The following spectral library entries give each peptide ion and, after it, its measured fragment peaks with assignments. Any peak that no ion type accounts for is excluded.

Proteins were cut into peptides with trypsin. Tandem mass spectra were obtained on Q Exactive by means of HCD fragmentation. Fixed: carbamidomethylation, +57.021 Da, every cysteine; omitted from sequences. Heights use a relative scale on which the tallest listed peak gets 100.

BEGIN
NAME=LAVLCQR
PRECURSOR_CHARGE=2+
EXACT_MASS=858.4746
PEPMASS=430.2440
Peak m/z, Rel. Int., Annotation
157.13, 58, a2
175.12, 42, y1
185.13, 68, b2
463.21, 47, y3
576.29, 72, y4
675.36, 100, y5
746.40, 61, y6
END
ID confidence: confident